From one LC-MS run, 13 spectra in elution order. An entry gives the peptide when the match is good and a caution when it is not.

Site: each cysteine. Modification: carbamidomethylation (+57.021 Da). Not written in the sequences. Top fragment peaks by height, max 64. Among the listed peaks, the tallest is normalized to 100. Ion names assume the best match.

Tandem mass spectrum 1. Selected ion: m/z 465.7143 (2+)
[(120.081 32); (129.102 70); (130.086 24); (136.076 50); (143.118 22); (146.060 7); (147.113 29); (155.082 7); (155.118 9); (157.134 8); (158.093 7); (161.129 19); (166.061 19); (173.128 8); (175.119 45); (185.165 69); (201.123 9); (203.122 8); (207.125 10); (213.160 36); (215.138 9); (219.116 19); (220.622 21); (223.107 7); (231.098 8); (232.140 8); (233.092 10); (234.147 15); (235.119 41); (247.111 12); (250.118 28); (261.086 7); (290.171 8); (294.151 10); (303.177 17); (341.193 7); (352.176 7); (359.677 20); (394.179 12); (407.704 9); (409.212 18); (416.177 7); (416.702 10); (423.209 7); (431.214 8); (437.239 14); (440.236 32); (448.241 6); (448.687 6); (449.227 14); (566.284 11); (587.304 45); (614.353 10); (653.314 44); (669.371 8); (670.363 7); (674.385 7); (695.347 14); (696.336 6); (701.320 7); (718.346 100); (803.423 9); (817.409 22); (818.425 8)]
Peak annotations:
147.11  y1
290.17  y2
437.24  y3
566.28  y4
653.31  y5
129.10  y1-H2O
130.09  y1-NH3
261.09  b2-NH3
250.12  a2
120.08  immonium F
136.08  immonium Y
Match: NYSEFE[Methyl]K (0.75); or another sequence or form (0.25)

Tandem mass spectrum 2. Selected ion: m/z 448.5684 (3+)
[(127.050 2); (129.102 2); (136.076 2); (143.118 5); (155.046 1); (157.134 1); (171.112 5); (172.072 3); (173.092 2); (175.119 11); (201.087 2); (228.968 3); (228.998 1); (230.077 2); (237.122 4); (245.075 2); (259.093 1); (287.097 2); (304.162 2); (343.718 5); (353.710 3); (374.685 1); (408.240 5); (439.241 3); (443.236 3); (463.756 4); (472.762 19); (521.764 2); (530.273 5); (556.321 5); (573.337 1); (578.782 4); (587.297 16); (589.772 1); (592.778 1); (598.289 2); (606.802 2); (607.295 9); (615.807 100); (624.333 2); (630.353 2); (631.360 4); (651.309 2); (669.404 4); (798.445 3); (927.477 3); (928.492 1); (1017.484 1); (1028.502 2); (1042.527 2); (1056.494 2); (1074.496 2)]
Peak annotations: nothing assigned
Match: unidentified

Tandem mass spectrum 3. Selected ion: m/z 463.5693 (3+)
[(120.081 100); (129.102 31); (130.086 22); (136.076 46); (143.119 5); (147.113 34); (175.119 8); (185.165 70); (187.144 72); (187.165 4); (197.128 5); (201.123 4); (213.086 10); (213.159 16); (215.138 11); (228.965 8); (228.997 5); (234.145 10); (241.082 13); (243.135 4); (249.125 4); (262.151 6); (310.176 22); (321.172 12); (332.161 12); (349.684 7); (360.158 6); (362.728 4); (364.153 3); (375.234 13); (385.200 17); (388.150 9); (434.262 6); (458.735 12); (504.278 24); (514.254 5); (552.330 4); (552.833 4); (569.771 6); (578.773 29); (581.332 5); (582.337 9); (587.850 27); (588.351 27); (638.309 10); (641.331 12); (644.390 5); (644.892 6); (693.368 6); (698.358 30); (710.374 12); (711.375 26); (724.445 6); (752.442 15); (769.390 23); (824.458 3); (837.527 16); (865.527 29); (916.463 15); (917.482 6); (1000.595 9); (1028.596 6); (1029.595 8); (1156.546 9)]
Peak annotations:
175.12  y1
262.15  y2
375.23  y3
504.28  y4
641.33  y5
321.17  y5 2+
698.36  y6
349.68  y6 2+
769.39  y7
385.20  y7 2+
916.46  y8
458.74  y8 2+
514.25  y9 2+
638.31  y11 2+
120.08  immonium F
Match: LFTE[Dehydrated]FAGHELSR (0.70); or LFT[Dehydrated]EFAGHELSR (0.15); or another sequence or form (0.15)
Same sequence; the site is what is uncertain.

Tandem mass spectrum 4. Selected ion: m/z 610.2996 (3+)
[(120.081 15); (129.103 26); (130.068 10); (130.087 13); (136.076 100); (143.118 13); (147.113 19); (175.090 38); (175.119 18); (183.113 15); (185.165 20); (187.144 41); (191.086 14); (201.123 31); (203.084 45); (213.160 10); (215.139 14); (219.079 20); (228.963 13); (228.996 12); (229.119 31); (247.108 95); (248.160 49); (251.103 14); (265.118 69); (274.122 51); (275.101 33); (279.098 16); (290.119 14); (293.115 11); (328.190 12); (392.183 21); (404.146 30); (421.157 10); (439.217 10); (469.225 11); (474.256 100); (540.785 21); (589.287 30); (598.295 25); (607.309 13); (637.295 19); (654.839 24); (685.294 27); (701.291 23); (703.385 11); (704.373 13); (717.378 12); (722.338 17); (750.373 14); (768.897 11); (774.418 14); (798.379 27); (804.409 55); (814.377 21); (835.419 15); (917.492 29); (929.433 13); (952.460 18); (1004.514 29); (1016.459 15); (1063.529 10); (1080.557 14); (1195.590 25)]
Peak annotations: nothing assigned
Match: unknown

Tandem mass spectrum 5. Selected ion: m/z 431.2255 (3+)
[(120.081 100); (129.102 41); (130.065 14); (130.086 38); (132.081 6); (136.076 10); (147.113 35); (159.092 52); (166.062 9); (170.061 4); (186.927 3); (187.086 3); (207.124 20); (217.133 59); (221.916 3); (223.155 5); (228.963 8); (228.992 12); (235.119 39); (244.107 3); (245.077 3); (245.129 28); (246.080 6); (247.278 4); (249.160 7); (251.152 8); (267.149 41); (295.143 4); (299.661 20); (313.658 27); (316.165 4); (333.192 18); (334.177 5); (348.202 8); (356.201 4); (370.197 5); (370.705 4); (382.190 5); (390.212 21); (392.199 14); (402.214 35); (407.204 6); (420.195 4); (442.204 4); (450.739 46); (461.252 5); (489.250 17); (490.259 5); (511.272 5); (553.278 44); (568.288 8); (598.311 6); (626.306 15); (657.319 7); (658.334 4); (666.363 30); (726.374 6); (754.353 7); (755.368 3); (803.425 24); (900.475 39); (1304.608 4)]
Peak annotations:
147.11  y1
333.19  y2
390.21  y3
553.28  y4
666.36  y5
803.43  y6
402.21  y6 2+
900.48  y7
450.74  y7 2+
245.13  b2
392.20  b3
489.25  b4
626.31  b5
313.66  b5 2+
370.20  b6 2+
129.10  y1-H2O
130.09  y1-NH3
316.17  y2-NH3
217.13  a2
461.25  a4
598.31  a5
207.12  int. PH-CO
223.16  int. HL-CO
235.12  int. PH
244.11  int. GW
251.15  int. HL
267.15  int. FF-CO
295.14  int. FF
334.18  int. LYG
348.20  int. PHL
382.19  int. FPH
568.29  int. PHLYG
120.08  immonium F
136.08  immonium Y
159.09  immonium W
Match: PFFPHLYGWK (0.99)

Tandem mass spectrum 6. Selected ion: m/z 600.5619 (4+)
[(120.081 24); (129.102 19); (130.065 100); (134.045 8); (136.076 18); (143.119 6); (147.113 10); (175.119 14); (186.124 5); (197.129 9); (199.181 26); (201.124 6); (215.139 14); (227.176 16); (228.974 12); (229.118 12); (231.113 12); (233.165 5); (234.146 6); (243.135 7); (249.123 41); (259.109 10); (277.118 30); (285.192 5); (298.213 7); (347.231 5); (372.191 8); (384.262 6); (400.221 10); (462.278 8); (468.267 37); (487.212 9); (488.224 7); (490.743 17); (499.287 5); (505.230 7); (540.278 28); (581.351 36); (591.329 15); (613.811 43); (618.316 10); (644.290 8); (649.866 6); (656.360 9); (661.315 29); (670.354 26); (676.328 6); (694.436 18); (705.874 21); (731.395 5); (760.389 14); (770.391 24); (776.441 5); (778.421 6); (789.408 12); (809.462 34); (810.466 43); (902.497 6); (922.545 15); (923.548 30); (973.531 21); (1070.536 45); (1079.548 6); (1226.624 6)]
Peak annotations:
134.05  y1
661.32  y6
760.39  y7
227.18  b2
490.74  b8 2+
1079.55  b9
540.28  b9 2+
1226.62  b10
613.81  b10 2+
670.35  b11 2+
705.87  b12 2+
770.39  b13 2+
644.29  y6-NH3
199.18  a2
285.19  int. VGK
384.26  int. VVGK
400.22  int. GKVD
120.08  immonium F
Match: ILEDTRHDVFLAEVVGKVDQD selected as M+1 (0.98)

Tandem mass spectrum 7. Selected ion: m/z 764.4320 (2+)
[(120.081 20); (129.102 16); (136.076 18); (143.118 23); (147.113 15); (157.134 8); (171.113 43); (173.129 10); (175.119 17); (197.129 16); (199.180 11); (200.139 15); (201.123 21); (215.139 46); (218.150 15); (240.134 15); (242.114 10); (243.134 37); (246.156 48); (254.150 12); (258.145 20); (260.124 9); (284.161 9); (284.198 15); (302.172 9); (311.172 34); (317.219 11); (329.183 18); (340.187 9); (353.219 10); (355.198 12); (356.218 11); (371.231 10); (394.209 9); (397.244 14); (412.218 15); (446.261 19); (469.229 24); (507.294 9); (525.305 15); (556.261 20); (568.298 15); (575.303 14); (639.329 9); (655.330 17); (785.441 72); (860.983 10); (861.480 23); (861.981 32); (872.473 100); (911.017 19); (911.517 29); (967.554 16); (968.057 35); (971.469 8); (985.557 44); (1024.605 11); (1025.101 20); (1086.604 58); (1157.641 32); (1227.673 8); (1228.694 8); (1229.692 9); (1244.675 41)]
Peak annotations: nothing assigned
Match: unassigned

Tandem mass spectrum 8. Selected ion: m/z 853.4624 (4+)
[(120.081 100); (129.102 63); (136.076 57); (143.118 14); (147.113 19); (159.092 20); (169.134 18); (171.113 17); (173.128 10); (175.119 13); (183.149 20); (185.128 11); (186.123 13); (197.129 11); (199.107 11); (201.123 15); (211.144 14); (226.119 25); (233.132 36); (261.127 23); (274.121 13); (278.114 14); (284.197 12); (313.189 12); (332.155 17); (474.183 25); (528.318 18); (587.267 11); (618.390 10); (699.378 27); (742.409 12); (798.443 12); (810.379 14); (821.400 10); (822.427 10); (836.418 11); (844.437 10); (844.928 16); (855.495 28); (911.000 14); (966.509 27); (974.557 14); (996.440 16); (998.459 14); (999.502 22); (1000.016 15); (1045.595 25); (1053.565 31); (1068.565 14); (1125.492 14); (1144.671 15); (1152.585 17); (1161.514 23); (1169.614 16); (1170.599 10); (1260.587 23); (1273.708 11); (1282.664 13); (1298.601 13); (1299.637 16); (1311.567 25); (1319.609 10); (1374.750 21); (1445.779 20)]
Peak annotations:
175.12  y1
699.38  y6
1053.57  y9
1282.66  y11
798.44  y14 2+
911.00  y16 2+
185.13  b2
313.19  b3
120.08  immonium F
136.08  immonium Y
Match: LAQILEK[Methyl]YFNLENPQITVTQPEKPELNAR (0.25); or LAQILE[Methyl]KYFNLENPQITVTQPEKPELNAR (0.05); or LAQILEKYFNLE[Methyl]NPQITVTQPEKPELNAR (0.05); or another sequence or form (0.65)
Same sequence; the site is what is uncertain.

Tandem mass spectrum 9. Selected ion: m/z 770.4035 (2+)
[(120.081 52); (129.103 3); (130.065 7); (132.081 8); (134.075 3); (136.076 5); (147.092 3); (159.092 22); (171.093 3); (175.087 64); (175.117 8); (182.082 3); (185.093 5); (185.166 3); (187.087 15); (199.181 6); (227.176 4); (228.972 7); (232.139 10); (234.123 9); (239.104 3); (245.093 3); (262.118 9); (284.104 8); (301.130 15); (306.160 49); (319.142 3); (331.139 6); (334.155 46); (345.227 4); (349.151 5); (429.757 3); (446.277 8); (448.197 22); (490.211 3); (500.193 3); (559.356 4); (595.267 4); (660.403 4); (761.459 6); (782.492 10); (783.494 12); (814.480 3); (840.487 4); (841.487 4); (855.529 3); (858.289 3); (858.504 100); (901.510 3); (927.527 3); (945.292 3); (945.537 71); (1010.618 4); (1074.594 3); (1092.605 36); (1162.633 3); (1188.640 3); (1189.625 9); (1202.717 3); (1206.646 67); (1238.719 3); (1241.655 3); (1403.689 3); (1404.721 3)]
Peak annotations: nothing assigned
Match: unassigned

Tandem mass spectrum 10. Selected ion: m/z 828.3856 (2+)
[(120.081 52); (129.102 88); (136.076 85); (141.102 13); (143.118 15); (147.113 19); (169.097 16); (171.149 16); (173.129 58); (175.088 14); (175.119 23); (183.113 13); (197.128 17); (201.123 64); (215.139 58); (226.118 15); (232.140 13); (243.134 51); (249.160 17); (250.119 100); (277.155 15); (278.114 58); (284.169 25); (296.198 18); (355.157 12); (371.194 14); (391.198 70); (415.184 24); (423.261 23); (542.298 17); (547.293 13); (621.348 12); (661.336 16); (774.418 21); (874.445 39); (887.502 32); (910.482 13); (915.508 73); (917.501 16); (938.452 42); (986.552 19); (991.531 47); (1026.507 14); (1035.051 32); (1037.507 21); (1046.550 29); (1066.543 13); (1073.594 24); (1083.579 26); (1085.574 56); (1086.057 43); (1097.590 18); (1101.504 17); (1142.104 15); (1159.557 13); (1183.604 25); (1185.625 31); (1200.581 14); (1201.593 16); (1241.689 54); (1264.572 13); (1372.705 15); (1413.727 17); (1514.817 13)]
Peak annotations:
147.11  y1
547.29  y4
1101.50  y8
1264.57  y9
278.11  b2
391.20  b3
129.10  y1-H2O
1037.51  y8-CH4SO
1200.58  y9-CH4SO
250.12  a2
120.08  immonium F
136.08  immonium Y
1201.59  y9-CH4SO 13C
Match: NYLYFPYM[Oxidation]WVDK selected as M+1 (0.70); or another sequence or form (0.30)

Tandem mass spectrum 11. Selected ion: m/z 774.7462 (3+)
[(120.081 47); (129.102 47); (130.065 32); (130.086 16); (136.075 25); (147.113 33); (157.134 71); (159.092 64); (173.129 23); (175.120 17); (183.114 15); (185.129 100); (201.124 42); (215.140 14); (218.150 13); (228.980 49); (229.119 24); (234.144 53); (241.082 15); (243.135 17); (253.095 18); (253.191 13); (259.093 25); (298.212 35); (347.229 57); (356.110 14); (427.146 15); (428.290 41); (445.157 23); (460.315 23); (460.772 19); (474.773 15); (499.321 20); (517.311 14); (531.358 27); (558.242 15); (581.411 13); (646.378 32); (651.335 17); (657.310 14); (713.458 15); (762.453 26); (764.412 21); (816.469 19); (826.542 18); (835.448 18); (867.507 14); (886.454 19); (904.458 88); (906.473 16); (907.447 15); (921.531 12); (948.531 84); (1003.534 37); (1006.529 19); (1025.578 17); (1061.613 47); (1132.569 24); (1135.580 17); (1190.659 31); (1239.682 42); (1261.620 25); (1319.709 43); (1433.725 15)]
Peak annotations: nothing assigned
Match: unassigned

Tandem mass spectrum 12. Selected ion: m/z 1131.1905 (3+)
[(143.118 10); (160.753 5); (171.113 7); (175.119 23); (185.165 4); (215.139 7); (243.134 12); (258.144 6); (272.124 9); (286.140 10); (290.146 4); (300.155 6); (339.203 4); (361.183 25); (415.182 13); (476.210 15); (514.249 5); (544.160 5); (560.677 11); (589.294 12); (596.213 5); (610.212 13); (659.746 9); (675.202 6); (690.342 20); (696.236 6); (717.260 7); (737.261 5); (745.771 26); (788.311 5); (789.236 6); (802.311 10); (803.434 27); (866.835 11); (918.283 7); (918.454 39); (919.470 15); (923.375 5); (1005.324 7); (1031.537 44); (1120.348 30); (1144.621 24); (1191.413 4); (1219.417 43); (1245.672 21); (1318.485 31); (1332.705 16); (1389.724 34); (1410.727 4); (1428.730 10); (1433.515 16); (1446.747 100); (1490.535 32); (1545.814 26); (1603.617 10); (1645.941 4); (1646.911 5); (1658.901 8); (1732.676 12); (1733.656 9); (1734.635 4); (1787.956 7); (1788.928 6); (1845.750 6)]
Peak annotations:
175.12  y1
290.15  y2
361.18  y3
476.21  y4
589.29  y5
690.34  y6
918.45  y8
1031.54  y9
1144.62  y10
1245.67  y11
1332.71  y12
1389.72  y13
1446.75  y14
1545.81  y15
1658.90  y16
544.16  b4
675.20  b5
918.28  b7
1005.32  b8
1120.35  b9
560.68  b9 2+
1219.42  b10
610.21  b10 2+
1318.49  b11
659.75  b11 2+
1433.52  b12
717.26  b12 2+
1490.54  b13
745.77  b13 2+
1603.62  b14
802.31  b14 2+
1732.68  b15
866.84  b15 2+
1845.75  b16
923.38  b16 2+
1428.73  y14-H2O
737.26  b13-NH3 2+
143.12  int. GI-CO
171.11  int. GI
215.14  int. TL
243.13  int. IE
272.12  int. VDG
286.14  int. DGI
300.16  int. GIE
415.18  int. DGIE
Match: DMCHMNESDVVDGIELVGGSTLIDLTLDADR selected as M+1 (0.99)

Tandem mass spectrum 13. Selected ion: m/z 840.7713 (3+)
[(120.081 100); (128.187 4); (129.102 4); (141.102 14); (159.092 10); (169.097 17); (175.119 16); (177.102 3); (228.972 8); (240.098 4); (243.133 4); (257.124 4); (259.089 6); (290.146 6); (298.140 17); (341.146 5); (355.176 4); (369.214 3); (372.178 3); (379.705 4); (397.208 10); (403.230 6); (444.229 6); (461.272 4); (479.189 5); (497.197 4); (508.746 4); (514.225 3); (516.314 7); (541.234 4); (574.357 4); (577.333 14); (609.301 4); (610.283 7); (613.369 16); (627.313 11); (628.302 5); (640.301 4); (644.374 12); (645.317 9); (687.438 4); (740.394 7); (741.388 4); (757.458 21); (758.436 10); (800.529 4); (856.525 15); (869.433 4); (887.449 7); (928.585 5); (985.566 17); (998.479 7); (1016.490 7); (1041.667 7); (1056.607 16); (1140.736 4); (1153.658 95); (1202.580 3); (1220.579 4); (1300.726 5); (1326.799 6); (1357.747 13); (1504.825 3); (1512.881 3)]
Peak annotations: nothing assigned
Match: no confident match

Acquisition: Conditions of this sample: organism: Metallosphaera javensis; material: whole cells; treatment: none (host monoculture). The digest was prepared with trypsin. The spectra come from Orbitrap Exploris 480, and fragmentation was by HCD.